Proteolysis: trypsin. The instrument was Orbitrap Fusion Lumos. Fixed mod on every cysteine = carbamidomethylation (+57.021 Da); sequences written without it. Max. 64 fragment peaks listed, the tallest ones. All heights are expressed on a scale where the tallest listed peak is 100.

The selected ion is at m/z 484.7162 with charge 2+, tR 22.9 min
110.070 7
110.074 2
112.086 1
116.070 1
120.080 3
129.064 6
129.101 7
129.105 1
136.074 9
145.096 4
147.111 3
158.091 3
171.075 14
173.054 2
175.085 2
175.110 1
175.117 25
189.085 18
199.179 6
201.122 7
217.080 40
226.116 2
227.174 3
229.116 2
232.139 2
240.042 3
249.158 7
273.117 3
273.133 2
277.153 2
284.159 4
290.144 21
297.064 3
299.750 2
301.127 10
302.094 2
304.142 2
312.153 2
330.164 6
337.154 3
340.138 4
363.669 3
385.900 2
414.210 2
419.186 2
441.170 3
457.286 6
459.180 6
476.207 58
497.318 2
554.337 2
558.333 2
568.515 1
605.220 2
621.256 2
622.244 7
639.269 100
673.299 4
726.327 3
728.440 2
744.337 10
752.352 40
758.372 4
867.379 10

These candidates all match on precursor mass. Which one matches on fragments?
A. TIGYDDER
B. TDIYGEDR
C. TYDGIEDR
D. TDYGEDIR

Option: B; peptide: TDIYGEDR.

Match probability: 99%
Ions assigned:
y(5)+: 639.27
y(4)+: 476.21
b(2)+: 217.08
y(6)+: 752.35
y(1)+: 175.12
y(2)+: 290.14
a(2)+: 189.09
y(7)+: 867.38
imm. Y: 136.07
y(5)-NH3+: 622.24
int(DI-CO): 201.12
int(IY-CO): 249.16
b(3)+: 330.16
y(4)-NH3+: 459.18
y(2)-NH3+: 273.12
y(1)-NH3+: 158.09
y(5)-H2O+: 621.26
b(3)-H2O+: 312.15
int(IY): 277.15
int(DI): 229.12
y(3)+: 419.19
int(GED): 302.09
imm. R-NH3: 112.09